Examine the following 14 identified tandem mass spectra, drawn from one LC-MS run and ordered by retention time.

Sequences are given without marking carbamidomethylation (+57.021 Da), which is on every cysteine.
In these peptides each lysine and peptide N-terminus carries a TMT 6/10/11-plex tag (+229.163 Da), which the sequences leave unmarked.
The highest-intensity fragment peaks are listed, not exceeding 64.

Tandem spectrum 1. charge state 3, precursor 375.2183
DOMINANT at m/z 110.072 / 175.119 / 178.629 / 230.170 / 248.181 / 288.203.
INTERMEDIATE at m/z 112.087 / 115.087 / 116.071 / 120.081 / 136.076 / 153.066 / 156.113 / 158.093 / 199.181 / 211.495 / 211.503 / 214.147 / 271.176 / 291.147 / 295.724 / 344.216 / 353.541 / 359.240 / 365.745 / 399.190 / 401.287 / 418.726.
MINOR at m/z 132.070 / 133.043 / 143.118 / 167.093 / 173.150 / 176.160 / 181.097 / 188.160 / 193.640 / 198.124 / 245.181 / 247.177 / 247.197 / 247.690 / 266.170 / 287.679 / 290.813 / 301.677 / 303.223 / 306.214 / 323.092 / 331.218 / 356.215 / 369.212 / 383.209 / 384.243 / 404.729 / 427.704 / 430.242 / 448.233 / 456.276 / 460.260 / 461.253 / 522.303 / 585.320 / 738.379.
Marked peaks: y_1 +R (175.119) | y_2 +I (288.203) | y_3 +A (359.240) | y_4 +Y (522.303) | y_6 +SE (738.379) | b_1(2+) +R (193.640) | b_3(2+) +SE (301.677) | b_4(2+) +Y (383.209) | b_5(2+) +A (418.726) | y_1-NH3 (158.093) | y_2-NH3 (271.176) | b_2-NH3 (456.276) | b_3-NH3 (585.320) | precursor-H2O(3+) (369.212) | imm R-NH3 (112.087) | imm Y (136.076) | tag ion (230.170)
Candidate sequences:
* RSEYAIR	secure, 99%
Precursor error: -1.6 ppm
Intensity explained: 35%
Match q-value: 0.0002

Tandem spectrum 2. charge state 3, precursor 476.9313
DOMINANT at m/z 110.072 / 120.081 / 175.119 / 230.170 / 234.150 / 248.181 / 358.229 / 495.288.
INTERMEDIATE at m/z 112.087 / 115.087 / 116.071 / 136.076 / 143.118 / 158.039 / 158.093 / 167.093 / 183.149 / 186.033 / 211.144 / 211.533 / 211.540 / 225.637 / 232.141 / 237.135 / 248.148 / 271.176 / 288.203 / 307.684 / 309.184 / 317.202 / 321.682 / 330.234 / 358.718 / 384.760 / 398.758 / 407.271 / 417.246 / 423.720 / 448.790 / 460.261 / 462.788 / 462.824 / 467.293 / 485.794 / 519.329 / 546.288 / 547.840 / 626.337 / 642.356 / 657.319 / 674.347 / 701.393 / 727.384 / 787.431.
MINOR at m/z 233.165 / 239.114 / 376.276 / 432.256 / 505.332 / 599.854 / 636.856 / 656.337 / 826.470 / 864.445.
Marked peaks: y_1 +R (175.119) | y_2 +L (288.203) | y_3 +E (417.246) | y_4 +E (546.288) | y_5 +Q (674.347) | y_6 +L (787.431) | b_1 +Q (358.229) | b_2 +H (495.288) | b_2(2+) (248.148) | b_3 +F (642.356) | b_3(2+) (321.682) | y_1-NH3 (158.093) | y_2-NH3 (271.176) | y_5-H2O (656.337) | y_5-NH3 (657.319) | a_1 (330.234) | a_2 (467.293) | imm H (110.072) | imm R-NH3 (112.087) | imm F (120.081) | tag ion (230.170)
Candidate sequences:
* QHFLQEELR	secure, 99%
Precursor error: -0.2 ppm
Intensity explained: 56%
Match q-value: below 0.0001

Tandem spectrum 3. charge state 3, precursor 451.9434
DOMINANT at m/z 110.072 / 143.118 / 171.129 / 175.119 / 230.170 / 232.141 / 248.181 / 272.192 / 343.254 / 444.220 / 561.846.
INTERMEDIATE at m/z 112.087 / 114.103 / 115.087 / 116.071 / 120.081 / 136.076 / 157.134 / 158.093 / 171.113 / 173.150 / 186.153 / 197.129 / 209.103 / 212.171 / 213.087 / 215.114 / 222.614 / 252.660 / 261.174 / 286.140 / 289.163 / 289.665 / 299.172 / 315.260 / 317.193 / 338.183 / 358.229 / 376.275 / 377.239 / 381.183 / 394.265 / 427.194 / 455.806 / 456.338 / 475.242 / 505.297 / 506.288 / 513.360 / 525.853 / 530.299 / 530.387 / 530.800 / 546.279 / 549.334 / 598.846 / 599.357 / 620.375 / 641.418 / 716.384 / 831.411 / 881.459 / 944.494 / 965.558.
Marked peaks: y_1 +R (175.119) | y_2 +G (232.141) | y_4 +PD (444.220) | y_4(2+) (222.614) | y_9(2+) (506.288) | b_1 +I (343.254) | b_2 +L (456.338) | b_3 +G (513.360) | b_4 +Q (641.418) | b_6(2+) +LR (455.806) | b_8(2+) +PD (561.846) | y_1-NH3 (158.093) | y_2-NH3 (215.114) | y_4-NH3 (427.194) | y_8-NH3 (881.459) | a_1 (315.260) | internal-LGQ (299.172) | imm R-NH3 (112.087) | tag ion (230.170)
Candidate sequences:
* ILGQLRPDGR	secure, 99%
Precursor error: -0.6 ppm
Intensity explained: 44%
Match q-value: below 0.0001

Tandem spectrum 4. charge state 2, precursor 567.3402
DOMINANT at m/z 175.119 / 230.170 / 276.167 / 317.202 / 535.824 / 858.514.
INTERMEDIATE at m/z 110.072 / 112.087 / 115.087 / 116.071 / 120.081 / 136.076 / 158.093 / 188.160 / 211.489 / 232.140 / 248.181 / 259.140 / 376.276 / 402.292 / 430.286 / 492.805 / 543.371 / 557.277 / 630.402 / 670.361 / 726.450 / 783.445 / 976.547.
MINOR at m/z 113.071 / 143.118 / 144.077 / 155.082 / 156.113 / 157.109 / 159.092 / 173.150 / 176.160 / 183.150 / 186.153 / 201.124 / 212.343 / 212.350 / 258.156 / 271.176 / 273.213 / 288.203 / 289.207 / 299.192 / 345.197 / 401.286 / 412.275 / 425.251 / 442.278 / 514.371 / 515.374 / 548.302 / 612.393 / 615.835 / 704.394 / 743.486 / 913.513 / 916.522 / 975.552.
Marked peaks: y_1 +R (175.119) | y_2 +T (276.167) | y_6 (704.394) | b_1 +S (317.202) | b_2 +I (430.286) | b_3 +I (543.371) | b_4 +S (630.402) | b_5 +L (743.486) | b_6 +D (858.514) | y_1-H2O (157.109) | y_1-NH3 (158.093) | y_2-H2O (258.156) | y_2-NH3 (259.140) | b_2-H2O (412.275) | b_4-H2O (612.393) | a_1 (289.207) | a_2 (402.292) | a_3 (515.374) | internal-IS (201.124) | imm R-NH3 (112.087) | tag ion (230.170)
Candidate sequences:
* SIISLDTR	secure, 99%
Precursor error: +0.3 ppm
Intensity explained: 58%
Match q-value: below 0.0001

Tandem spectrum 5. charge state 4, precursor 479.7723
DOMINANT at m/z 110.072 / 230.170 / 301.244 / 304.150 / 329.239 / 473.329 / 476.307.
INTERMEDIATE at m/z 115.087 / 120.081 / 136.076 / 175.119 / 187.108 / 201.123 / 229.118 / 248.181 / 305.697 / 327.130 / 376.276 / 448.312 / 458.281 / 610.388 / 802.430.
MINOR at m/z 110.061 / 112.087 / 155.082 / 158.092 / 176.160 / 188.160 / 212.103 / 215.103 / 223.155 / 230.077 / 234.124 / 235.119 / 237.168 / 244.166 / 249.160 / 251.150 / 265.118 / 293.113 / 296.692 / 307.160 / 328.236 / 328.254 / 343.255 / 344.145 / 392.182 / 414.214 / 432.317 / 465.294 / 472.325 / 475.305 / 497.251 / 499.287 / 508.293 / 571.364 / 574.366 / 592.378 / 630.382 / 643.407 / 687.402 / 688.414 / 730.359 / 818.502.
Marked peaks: y_1 +K (376.276) | y_2 +P (473.329) | y_2(2+) (237.168) | y_3 +H (610.388) | y_3(2+) (305.697) | y_6(2+) +EYL (508.293) | b_1 +V (329.239) | b_2 +F (476.307) | b_4 +PG (630.382) | b_5 +G (687.402) | b_6 +D (802.430) | y_3-H2O (592.378) | y_6-H2O(2+) (499.287) | a_1 (301.244) | a_2 (448.312) | internal-PG (155.082) | internal-DV-CO (187.108) | internal-VE-CO (201.123) | internal-PGG (212.103) | internal-DV (215.103) | internal-LH-CO (223.155) | internal-VE (229.118) | internal-GGD (230.077) | internal-HP (235.119) | internal-LH (251.150) | internal-EY-CO (265.118) | internal-EY (293.113) | internal-PGGD (327.130) | internal-DVE (344.145) | internal-VEY (392.182) | internal-YLH (414.214) | imm H (110.072) | imm F (120.081) | imm Y (136.076) | tag ion (230.170)
Candidate sequences:
* VFPGGDVEYLHPK	secure, 99%
Precursor error: -0.4 ppm
Intensity explained: 80%
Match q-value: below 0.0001

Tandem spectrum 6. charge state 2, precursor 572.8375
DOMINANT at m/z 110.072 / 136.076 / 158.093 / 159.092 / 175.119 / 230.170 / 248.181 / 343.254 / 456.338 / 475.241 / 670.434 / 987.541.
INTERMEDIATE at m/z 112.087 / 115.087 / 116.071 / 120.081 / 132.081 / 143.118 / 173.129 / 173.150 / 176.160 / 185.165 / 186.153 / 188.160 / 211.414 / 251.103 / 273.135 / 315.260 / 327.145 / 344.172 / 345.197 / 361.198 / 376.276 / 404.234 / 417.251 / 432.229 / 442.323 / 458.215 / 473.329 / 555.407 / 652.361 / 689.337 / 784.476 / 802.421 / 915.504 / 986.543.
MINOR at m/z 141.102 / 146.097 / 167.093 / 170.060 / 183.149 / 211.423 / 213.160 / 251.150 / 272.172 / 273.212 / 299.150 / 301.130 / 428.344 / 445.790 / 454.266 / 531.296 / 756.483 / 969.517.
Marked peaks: y_1 +R (175.119) | y_2 +W (361.198) | y_3 +N (475.241) | y_5 +VD (689.337) | y_6 +L (802.421) | b_1 +L (343.254) | b_2 +L (456.338) | b_3 +V (555.407) | b_4 +D (670.434) | b_5 +N (784.476) | y_1-NH3 (158.093) | y_2-NH3 (344.172) | y_3-NH3 (458.215) | a_1 (315.260) | a_2 (428.344) | a_5 (756.483) | imm R-NH3 (112.087) | imm W (159.092) | tag ion (230.170)
Candidate sequences:
* LLVDNWR	secure, 99%
Precursor error: +0.1 ppm
Intensity explained: 51%
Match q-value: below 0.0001

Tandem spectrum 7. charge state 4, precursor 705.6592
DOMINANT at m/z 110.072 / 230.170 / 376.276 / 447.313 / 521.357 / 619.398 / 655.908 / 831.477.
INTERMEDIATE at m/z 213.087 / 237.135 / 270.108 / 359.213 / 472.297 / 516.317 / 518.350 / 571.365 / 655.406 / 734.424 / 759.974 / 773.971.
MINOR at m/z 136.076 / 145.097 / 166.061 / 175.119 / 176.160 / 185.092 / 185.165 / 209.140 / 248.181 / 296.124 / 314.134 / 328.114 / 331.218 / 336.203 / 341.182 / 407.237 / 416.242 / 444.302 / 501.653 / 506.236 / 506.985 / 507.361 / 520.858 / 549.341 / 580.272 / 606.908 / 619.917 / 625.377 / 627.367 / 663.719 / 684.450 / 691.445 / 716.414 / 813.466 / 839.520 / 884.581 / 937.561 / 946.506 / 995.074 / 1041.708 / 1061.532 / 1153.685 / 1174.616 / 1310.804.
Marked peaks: y_1 +K (376.276) | y_2 +A (447.313) | y_3 +A (518.350) | y_4 +T (619.398) | y_5 +D (734.424) | y_6 +P (831.477) | y_6(2+) (416.242) | y_7 +D (946.506) | y_8 +D (1061.532) | y_9 +L (1174.616) | b_1 +E (359.213) | b_2 +I (472.297) | b_3 +V (571.365) | b_4 +I (684.450) | b_5 +K (1041.708) | b_5(2+) (521.357) | b_8 +PGD (1310.804) | b_8(2+) (655.908) | b_10(2+) +VH (773.971) | b_10(3+) (516.317) | b_11(3+) +V (549.341) | b_13(2+) +LD (937.561) | b_13(3+) (625.377) | b_14(2+) +D (995.074) | b_14(3+) (663.719) | y_5-H2O (716.414) | y_6-H2O (813.466) | y_6-H2O(2+) (407.237) | a_1 (331.218) | a_2 (444.302) | internal-DP-CO (185.092) | internal-VH-CO (209.140) | internal-DP (213.087) | internal-VH (237.135) | internal-PGD (270.108) | internal-PDT-H2O (296.124) | internal-PDT (314.134) | internal-DDP (328.114) | internal-VHV (336.203) | internal-PGDVH (506.236) | internal-KPGD (627.367) | imm H (110.072) | tag ion (230.170)
Candidate sequences:
* EIVIKPGDVHVLDDPDTAAK	secure, 99%
Precursor error: +1.0 ppm
Intensity explained: 89%
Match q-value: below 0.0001

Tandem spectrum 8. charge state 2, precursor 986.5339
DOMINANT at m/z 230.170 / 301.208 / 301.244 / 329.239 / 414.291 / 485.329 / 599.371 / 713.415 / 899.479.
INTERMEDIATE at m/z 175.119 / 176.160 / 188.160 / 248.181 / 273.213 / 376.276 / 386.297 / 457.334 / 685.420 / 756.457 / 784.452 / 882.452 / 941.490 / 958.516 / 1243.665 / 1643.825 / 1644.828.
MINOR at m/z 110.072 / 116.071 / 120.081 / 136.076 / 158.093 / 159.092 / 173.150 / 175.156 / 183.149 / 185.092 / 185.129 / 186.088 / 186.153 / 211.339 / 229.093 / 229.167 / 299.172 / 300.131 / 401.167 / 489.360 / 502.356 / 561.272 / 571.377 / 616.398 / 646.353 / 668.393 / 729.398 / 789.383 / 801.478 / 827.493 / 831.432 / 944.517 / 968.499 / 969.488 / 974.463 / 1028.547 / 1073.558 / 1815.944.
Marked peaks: y_1 +R (175.119) | y_6 (646.353) | y_8 +GQ (831.432) | y_9 +L (944.517) | y_10 +E (1073.558) | y_12 +GL (1243.665) | y_16 (1643.825) | b_1 +V (329.239) | b_5 (729.398) | b_8 +GLE (1028.547) | y_1-NH3 (158.093) | a_1 (301.244) | a_3 (485.329) | internal-LGQ (299.172) | internal-PSTD (401.167) | tag ion (230.170) | y_16 isotope (1644.828)
Candidate sequences:
* VPSTDGLELGQALTADR	probable, 90%
Precursor error: +2.9 ppm
Intensity explained: 39%
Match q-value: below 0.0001

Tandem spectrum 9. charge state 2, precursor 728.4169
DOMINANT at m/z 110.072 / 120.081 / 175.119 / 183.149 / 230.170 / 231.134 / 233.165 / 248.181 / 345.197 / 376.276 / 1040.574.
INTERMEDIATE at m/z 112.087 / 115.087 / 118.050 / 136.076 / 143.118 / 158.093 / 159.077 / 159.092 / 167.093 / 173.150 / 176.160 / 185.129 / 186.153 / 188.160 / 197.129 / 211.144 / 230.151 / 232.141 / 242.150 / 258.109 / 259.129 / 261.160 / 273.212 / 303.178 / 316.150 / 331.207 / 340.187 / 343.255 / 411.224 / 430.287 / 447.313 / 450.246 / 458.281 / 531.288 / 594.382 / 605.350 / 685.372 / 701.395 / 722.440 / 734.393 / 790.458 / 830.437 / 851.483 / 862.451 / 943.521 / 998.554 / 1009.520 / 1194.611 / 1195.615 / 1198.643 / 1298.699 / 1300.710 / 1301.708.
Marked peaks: y_1 +K (376.276) | y_2 +A (447.313) | y_3 +F (594.382) | y_4 +Q (722.440) | y_5 +E (851.483) | y_6 +F (998.554) | b_1 +D (345.197) | b_2 +L (458.281) | b_3 +F (605.350) | b_4 +E (734.393) | b_5 +Q (862.451) | b_6 +F (1009.520) | a_2 (430.287) | imm F (120.081) | tag ion (230.170)
Candidate sequences:
* DLFEQFAK	secure, 99%
Precursor error: +1.2 ppm
Intensity explained: 35%
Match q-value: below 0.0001

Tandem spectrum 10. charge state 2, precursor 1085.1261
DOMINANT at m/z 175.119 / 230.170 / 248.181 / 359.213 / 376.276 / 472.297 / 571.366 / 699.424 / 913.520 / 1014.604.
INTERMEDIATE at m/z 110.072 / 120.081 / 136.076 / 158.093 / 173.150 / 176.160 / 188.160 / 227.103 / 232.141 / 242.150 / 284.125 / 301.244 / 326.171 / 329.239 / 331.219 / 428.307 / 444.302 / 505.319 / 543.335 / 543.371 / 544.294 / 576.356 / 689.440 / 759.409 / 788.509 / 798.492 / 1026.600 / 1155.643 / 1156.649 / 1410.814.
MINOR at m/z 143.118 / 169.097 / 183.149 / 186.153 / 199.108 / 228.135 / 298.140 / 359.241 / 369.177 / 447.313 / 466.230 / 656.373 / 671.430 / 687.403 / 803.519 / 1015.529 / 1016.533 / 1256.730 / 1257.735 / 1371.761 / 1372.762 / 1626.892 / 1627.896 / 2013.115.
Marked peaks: y_1 +K (376.276) | y_2 +E (505.319) | y_3 +A (576.356) | y_4 +L (689.440) | y_5 +V (788.509) | y_7 +PE (1014.604) | y_9 +LE (1256.730) | y_10 +D (1371.761) | b_1 +E (359.213) | b_2 +L (472.297) | b_3 +V (571.366) | b_4 +Q (699.424) | b_5 +V (798.492) | b_6 +D (913.520) | b_7 +L (1026.600) | b_8 +E (1155.643) | y_4-H2O (671.430) | a_1 (331.219) | a_2 (444.302) | a_3 (543.371) | internal-EP-CO (199.108) | internal-EP (227.103) | internal-VQ (228.135) | internal-PEV (326.171) | tag ion (230.170) | b_8 isotope (1156.649) | y_9 isotope (1257.735) | y_10 isotope (1372.762)
Candidate sequences:
* ELVQVDLEPEVLAEK	secure, 99%
Precursor error: +1.4 ppm
Intensity explained: 65%
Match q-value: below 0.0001
Likely interfering peptide: VVDTDGAQLGILTPAEALR/2 at m/z 1084.61, with y_1 (175.119) | y_3 (359.241) | b_2 (428.307) | b_3 (543.335) | y_6 (656.373) | b_5 (759.409) | b_8 (1015.529)

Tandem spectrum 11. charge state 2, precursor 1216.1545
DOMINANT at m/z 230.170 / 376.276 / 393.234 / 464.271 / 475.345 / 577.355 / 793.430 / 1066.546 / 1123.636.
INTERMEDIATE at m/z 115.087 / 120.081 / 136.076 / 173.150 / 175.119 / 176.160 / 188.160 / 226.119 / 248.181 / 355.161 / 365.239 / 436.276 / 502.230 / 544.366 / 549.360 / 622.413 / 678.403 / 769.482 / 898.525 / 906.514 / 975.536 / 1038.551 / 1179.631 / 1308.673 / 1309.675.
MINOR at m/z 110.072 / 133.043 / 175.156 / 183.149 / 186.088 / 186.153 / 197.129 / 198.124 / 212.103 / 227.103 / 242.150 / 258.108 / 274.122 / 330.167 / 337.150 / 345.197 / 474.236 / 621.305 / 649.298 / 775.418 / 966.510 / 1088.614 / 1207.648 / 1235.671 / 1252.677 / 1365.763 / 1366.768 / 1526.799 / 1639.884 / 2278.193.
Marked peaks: y_1 +K (376.276) | y_2 +V (475.345) | y_3 +F (622.413) | y_4 +F (769.482) | y_5 +E (898.525) | y_7 +PQ (1123.636) | y_8 +E (1252.677) | y_9 +L (1365.763) | b_1 +Y (393.234) | b_2 +A (464.271) | b_3 +L (577.355) | b_4 +T (678.403) | b_5 +D (793.430) | b_6 +L (906.514) | b_7 +C (1066.546) | b_8 +L (1179.631) | b_9 +E (1308.673) | b_5-H2O (775.418) | a_1 (365.239) | a_2 (436.276) | a_3 (549.360) | a_7 (1038.551) | precursor-NH3(2+) (1207.648) | internal-PQ-CO (198.124) | internal-PQ (226.119) | internal-EP (227.103) | internal-QE (258.108) | internal-LC (274.122) | internal-LTD (330.167) | internal-EPQ-H2O (337.150) | internal-EPQ (355.161) | internal-DLCL (502.230) | internal-PQEFF (649.298) | imm F (120.081) | imm C(cam) (133.043) | imm Y (136.076) | tag ion (230.170) | b_9 isotope (1309.675) | y_9 isotope (1366.768)
Candidate sequences:
* YALTDLCLEPQEFFVK	secure, 99%
Precursor error: +1.4 ppm
Intensity explained: 85%
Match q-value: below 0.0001

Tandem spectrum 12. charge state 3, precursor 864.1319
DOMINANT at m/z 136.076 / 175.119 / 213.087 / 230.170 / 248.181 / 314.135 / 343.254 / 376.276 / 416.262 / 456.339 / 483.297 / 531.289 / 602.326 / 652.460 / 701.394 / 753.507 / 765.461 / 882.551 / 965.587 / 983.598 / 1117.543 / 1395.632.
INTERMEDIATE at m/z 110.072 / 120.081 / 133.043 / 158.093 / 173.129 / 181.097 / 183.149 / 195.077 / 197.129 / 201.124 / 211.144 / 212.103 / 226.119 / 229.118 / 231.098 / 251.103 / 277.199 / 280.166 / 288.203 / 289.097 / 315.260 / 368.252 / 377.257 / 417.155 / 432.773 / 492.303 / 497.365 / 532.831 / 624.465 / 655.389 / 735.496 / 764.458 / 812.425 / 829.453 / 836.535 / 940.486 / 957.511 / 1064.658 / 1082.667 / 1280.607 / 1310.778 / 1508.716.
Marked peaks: y_1 +R (175.119) | y_2 +L (288.203) | y_3 +Q (416.262) | y_4 +D (531.289) | y_5 +A (602.326) | y_6 +V (701.394) | y_7 +Q (829.453) | y_8 +Q (957.511) | y_9 +C (1117.543) | y_10 +Y (1280.607) | y_11 +D (1395.632) | y_12 +L (1508.716) | b_1 +L (343.254) | b_2 +L (456.339) | b_4 +PV (652.460) | b_5 +T (753.507) | b_6 +E (882.551) | b_7 +T (983.598) | b_8 +V (1082.667) | b_10 +LD (1310.778) | y_1-NH3 (158.093) | y_7-NH3 (812.425) | y_8-NH3 (940.486) | b_5-H2O (735.496) | b_7-H2O (965.587) | b_8-H2O (1064.658) | a_1 (315.260) | a_4 (624.465) | internal-VT-CO (173.129) | internal-LP-CO (183.149) | internal-PV (197.129) | internal-VT (201.124) | internal-LP (211.144) | internal-TE-H2O (213.087) | internal-LD (229.118) | internal-TE (231.098) | internal-CQ (289.097) | internal-CQQ (417.155) | imm C(cam) (133.043) | imm Y (136.076) | tag ion (230.170)
Candidate sequences:
* LLPVTETVLDYCQQVADQLR	secure, 99%
Precursor error: +2.4 ppm
Intensity explained: 75%
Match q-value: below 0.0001

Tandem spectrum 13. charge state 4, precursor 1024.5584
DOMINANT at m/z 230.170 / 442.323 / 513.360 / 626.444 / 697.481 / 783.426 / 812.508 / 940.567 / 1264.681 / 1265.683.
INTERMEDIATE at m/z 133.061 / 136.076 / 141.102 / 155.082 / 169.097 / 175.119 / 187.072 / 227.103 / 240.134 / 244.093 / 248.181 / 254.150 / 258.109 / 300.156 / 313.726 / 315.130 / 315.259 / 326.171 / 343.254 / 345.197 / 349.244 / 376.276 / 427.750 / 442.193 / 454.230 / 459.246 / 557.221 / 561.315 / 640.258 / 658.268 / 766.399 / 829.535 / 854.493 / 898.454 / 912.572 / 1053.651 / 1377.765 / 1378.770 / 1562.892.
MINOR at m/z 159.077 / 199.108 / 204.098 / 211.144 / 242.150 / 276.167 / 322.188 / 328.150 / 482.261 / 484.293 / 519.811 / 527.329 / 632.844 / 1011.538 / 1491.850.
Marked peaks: y_1 +R (175.119) | y_2 +F (322.188) | y_3 +H (459.246) | y_6 +PQV (783.426) | y_7 +D (898.454) | y_7(3+) (300.156) | y_8 +I (1011.538) | y_11 +PGV (1264.681) | y_11(2+) (632.844) | y_12 +L (1377.765) | b_1 +I (343.254) | b_2 +V (442.323) | b_3 +A (513.360) | b_4 +I (626.444) | b_5 +A (697.481) | b_6 +D (812.508) | b_7 +Q (940.567) | b_8 +L (1053.651) | y_6-NH3 (766.399) | a_1 (315.259) | a_7 (912.572) | internal-PA-CO (141.102) | internal-PG (155.082) | internal-AS (159.077) | internal-PA (169.097) | internal-AD (187.072) | internal-TP (199.108) | internal-LP (211.144) | internal-PE (227.103) | internal-PAA (240.134) | internal-QL (242.150) | internal-DQ (244.093) | internal-PGV (254.150) | internal-AEG (258.109) | internal-ADQ (315.130) | internal-PEV (326.171) | internal-TPE (328.150) | internal-PAASD (442.193) | internal-DQLP (454.230) | internal-PGVID (482.261) | internal-PAASDD (557.221) | tag ion (230.170) | y_11 isotope (1265.683) | y_12 isotope (1378.770)
Candidate sequences:
* IVAIADQLPAASDDTPEVQAEGLALLPGVIDPQVHFR	probable, 90%
Precursor error: +3.8 ppm
Intensity explained: 84%
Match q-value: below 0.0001

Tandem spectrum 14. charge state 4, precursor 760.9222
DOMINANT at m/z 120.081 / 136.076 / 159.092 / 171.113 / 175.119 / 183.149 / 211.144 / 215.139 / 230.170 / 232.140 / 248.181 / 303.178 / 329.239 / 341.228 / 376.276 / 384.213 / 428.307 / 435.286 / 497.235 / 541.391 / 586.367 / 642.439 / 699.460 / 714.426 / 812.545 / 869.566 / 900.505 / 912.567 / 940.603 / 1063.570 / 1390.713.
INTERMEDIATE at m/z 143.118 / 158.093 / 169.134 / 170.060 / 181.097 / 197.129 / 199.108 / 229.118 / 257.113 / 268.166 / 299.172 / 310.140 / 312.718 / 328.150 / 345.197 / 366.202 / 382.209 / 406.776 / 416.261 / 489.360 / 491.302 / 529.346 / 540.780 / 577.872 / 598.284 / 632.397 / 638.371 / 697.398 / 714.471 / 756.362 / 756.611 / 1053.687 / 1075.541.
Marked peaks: y_1 +R (175.119) | y_2 +G (232.140) | y_3 +A (303.178) | y_4 +L (416.261) | y_5 +L (529.346) | y_6 +G (586.367) | y_7 +Q (714.426) | y_8 +W (900.505) | y_9 +Y (1063.570) | y_12 +PTE (1390.713) | b_1 +V (329.239) | b_2 +V (428.307) | b_3 +I (541.391) | b_4 +T (642.439) | b_5 +G (699.460) | b_6 +L (812.545) | b_7 +G (869.566) | b_8 +A (940.603) | b_9 +I (1053.687) | y_1-NH3 (158.093) | y_7-NH3 (697.398) | internal-GL-CO (143.118) | internal-GL (171.113) | internal-TP-H2O (181.097) | internal-PI-CO (183.149) | internal-IT-H2O (197.129) | internal-TP (199.108) | internal-PI (211.144) | internal-IT (215.139) | internal-PIG (268.166) | internal-QGL (299.172) | internal-PTE-H2O (310.140) | internal-PTE (328.150) | internal-PIGN (382.209) | internal-PIGND (497.235) | imm Y (136.076) | imm W (159.092) | tag ion (230.170)
Candidate sequences:
* VVITGLGAITPIGNDPTEYWQGLLAGR	secure, 99%
Precursor error: +0.0 ppm
Intensity explained: 71%
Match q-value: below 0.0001

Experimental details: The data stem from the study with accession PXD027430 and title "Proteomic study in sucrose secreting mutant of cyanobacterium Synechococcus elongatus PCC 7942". The sample analysed here came from Synechococcus elongatus PCC 7942 = FACHB-805. The sample: strain: PCC 7942. The sample was digested using trypsin. The peptides were measured on Q Exactive HF.